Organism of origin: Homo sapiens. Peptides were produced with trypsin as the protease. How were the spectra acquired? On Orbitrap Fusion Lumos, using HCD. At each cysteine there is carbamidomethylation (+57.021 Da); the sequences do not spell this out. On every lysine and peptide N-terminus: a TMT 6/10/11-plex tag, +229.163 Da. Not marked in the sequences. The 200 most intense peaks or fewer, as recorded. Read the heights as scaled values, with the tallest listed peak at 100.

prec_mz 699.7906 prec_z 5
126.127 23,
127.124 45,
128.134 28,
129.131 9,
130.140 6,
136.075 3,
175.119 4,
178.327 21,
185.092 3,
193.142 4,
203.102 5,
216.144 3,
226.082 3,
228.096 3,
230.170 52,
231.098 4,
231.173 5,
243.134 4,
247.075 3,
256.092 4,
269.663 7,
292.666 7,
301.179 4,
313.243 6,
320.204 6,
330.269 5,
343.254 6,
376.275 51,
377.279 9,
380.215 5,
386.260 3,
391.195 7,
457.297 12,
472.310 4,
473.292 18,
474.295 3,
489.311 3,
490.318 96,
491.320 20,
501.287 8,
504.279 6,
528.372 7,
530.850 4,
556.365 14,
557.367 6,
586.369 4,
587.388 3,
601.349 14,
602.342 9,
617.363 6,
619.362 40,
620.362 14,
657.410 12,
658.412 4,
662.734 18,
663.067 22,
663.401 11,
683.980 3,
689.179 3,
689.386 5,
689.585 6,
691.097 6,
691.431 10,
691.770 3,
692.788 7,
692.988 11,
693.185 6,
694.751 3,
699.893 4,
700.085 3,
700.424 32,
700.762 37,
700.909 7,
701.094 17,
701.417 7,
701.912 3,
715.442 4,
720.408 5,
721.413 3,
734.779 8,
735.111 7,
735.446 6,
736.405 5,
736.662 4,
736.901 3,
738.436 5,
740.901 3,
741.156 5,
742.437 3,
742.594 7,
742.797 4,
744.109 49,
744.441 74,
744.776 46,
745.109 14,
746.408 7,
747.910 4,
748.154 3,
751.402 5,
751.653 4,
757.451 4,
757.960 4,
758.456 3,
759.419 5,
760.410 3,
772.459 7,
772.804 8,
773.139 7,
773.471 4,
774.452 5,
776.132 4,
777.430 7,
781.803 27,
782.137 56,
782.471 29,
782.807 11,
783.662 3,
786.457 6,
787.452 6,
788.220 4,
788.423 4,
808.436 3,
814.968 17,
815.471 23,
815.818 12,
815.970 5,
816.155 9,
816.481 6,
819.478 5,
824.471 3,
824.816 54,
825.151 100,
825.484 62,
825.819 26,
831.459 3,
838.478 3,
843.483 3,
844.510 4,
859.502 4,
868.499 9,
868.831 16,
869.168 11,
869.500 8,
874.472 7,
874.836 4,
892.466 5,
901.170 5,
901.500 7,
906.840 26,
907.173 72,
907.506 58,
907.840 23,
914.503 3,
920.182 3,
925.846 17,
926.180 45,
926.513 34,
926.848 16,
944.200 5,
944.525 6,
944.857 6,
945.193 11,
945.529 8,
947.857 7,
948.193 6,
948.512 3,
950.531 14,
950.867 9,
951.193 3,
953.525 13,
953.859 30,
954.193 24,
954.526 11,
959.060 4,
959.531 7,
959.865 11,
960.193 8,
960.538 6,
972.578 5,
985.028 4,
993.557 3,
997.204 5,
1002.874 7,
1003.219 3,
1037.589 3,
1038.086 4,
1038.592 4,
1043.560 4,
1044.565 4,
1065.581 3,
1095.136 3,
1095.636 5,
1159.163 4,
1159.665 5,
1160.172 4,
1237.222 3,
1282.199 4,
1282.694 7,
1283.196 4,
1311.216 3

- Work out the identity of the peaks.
  376.275 -> y1; 490.318 -> y2; 619.362 -> y3; 720.408 -> y4; 777.430 -> y5; 892.466 -> y6; 343.254 -> b1; 457.297 -> b2; 556.365 -> b3; 657.410 -> b4; 786.457 -> b5; 1043.560 -> b7; 757.451 -> b9^2; 814.968 -> b10^2; 662.734 -> b11^3; 744.109 -> b13^3; 781.803 -> b14^3; 824.816 -> b15^3; 868.499 -> b16^3; 906.840 -> b17^3; 925.846 -> b18^3; 959.531 -> b19^3; 472.310 -> y2-H2O; 473.292 -> y2-NH3; 601.349 -> y3-H2O; 301.179 -> y3-H2O^2; 759.419 -> y5-H2O; 760.410 -> y5-NH3; 380.215 -> y5-H2O^2; 1282.199 -> y16-H2O^2; 1282.694 -> y16-NH3^2; 528.372 -> a3; 758.456 -> a5; 230.170 -> whole tag; 126.127 -> tag reporter; 127.124 -> tag reporter; 128.134 -> tag reporter; 129.131 -> tag reporter; 130.140 -> tag reporter; 231.173 -> whole tag 13C; 377.279 -> y1 13C; 474.295 -> y2-NH3 13C; 491.320 -> y2 13C; 557.367 -> b3 13C; 620.362 -> y3 13C; 658.412 -> b4 13C; 663.067 -> b11^3 13C; 663.401 -> b11^3 13C2; 721.413 -> y4 13C; 744.441 -> b13^3 13C; 744.776 -> b13^3 13C2; 745.109 -> b13^3 13C3; 782.137 -> b14^3 13C; 782.471 -> b14^3 13C2; 782.807 -> b14^3 13C3; 815.471 -> b10^2 13C; 815.970 -> b10^2 13C2; 825.151 -> b15^3 13C; 825.484 -> b15^3 13C2; 825.819 -> b15^3 13C3; 868.831 -> b16^3 13C; 869.168 -> b16^3 13C2; 869.500 -> b16^3 13C3; 907.173 -> b17^3 13C; 907.506 -> b17^3 13C2; 907.840 -> b17^3 13C3; 926.180 -> b18^3 13C; 926.513 -> b18^3 13C2; 926.848 -> b18^3 13C3; 959.865 -> b19^3 13C; 960.193 -> b19^3 13C2; 1044.565 -> b7 13C; 1283.196 -> y16-NH3^2 13C

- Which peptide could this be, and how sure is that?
  #1 LNVTEQEKIDKLMIEMDGTENK, high

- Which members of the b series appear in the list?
  b1, b2, b3, b4, b5, b7, b9, b10, b11, b13, b14, b15, b16, b17, b18 and b19.